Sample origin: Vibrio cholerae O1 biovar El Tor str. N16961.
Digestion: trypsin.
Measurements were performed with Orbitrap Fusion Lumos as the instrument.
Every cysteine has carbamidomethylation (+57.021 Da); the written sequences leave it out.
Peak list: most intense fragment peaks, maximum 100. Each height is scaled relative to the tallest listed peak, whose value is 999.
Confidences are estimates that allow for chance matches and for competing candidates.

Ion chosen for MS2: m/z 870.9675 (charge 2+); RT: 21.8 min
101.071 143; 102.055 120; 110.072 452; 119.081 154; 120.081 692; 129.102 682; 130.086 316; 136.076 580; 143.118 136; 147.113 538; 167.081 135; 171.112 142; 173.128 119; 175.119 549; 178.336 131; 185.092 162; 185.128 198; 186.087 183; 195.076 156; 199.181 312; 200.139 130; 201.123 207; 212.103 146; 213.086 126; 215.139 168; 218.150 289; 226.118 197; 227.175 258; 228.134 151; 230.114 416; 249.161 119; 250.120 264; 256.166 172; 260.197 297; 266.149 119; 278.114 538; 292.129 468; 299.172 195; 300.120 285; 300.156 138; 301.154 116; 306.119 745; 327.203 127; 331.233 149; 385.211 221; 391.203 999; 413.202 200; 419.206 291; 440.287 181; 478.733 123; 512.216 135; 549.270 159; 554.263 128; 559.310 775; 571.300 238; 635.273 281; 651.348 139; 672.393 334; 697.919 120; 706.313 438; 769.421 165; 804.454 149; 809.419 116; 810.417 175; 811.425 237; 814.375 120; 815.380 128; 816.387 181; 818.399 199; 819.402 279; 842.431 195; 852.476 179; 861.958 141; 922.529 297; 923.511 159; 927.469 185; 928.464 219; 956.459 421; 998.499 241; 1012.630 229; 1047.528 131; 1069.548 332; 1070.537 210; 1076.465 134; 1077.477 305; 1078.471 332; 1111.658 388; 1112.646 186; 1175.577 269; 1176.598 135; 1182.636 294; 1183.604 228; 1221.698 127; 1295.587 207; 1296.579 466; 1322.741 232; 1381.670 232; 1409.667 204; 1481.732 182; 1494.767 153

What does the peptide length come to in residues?
It contains 16 residues.

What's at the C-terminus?
Lysine (K).

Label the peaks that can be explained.
101.071 = Imm-Q, 110.072 = Imm-H, 129.102 = y1-H2O, 130.086 = y1-NH3, 147.113 = y1, 260.197 = y2, 300.120 = internal PSD, 300.156 = internal DAI, 306.119 = b3, 413.202 = internal LPSD, 419.206 = b4, 478.733 = b9^2+, 559.310 = y5, 635.273 = b6, 672.393 = y6, 706.313 = b7, 819.402 = b8, 861.958 = prec-H2O^2+, 922.529 = y8, 928.464 = a9, 956.459 = b9, 1069.548 = b10, 1182.636 = b11, 1221.698 = y11, 1322.741 = y12, 1481.732 = b14

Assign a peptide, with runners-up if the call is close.
[-17.0265]-QGHITDAIHILPSDIK
Est. probability: 0.99

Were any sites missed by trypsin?
No.

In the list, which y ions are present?
y1, y2, y5, y6, y8, y11 and y12.

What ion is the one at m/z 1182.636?
m/z 1182.636 is due to b11, that is, the first 11 residues (QGHITDAIHIL), charge 1+.